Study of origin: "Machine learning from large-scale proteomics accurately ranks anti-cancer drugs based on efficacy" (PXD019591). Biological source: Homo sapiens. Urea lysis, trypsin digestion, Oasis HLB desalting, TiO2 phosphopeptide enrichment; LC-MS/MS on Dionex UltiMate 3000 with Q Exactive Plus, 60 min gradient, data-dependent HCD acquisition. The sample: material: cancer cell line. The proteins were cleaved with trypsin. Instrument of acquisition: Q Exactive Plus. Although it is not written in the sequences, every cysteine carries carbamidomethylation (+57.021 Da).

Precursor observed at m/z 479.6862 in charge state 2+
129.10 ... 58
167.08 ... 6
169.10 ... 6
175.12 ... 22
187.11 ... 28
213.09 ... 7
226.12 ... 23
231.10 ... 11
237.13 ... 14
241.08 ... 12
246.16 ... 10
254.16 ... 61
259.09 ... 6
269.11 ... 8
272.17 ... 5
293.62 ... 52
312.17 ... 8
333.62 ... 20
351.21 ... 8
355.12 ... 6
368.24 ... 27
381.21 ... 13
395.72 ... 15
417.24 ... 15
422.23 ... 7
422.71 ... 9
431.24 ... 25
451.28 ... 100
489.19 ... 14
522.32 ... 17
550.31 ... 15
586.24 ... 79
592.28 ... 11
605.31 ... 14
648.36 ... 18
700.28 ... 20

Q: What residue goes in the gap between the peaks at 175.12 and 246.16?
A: Observed difference: 71.04. Matching residue: alanine (A). Residue mass: 71.04.

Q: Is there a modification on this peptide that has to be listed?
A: Reportable modification: yes; phosphorylation on Y5.

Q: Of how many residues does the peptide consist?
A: 7 amino acid residues.

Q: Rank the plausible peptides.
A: EENPY(+79.97)AR, very high, 99%

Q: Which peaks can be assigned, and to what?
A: y1 175.12 | a2 231.10 | b2-H2O 241.08 | y2 246.16 | b2 259.09 | y4++ 293.62 | b3-H2O 355.12 | y3 489.19 | y4 586.24 | y5 700.28

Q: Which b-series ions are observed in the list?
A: b2.